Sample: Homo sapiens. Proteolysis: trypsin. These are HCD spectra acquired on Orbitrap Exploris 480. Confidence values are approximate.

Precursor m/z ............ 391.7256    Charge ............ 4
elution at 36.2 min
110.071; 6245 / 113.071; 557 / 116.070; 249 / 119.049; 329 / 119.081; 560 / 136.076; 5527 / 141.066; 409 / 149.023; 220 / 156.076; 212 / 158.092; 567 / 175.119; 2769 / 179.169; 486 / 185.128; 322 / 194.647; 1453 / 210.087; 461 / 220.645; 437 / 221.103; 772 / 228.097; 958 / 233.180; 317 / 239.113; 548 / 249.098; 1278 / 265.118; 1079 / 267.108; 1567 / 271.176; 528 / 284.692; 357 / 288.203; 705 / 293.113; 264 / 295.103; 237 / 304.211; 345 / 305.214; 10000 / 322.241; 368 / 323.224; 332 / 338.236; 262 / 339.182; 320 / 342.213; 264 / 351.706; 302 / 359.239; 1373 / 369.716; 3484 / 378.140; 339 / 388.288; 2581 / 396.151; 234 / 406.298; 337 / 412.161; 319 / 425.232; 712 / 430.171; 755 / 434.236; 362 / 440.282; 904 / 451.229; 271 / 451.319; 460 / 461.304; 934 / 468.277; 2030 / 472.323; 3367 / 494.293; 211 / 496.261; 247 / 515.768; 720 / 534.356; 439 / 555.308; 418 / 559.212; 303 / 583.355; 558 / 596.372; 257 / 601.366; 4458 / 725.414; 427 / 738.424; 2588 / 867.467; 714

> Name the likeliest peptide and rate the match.
TK[TMTpro]YEHELALR
Estimated confidence: confident

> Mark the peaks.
[(175.12, "y_1+"), (288.20, "y_2+"), (359.24, "y_3+"), (472.32, "y_4+"), (601.37, "y_5+"), (738.42, "y_6+"), (369.72, "y_6++"), (867.47, "y_7+"), (434.24, "y_7++"), (515.77, "y_8++"), (534.36, "b_2+"), (158.09, "y_1-NH3+"), (271.18, "y_2-NH3+"), (342.21, "y_3-NH3+"), (583.36, "y_5-H2O+"), (425.23, "y_7-H2O++"), (185.13, "int(LA)"), (239.11, "int(EH-CO)"), (249.10, "int(EH-H2O)"), (265.12, "int(YE-CO)"), (267.11, "int(EH)"), (293.11, "int(YE)"), (378.14, "int(EHE-H2O)"), (396.15, "int(EHE)"), (412.16, "int(YEH-H2O)"), (430.17, "int(YEH)"), (451.23, "int(HELA)"), (559.21, "int(YEHE)"), (596.37, "int(K[TMTpro]Y)"), (725.41, "int(K[TMTpro]YE)"), (110.07, "imm H"), (136.08, "imm Y"), (305.21, "tag ion")]

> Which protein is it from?
Keratin, type I cytoskeletal 16 (KRT16, P08779), residues 204 to 213.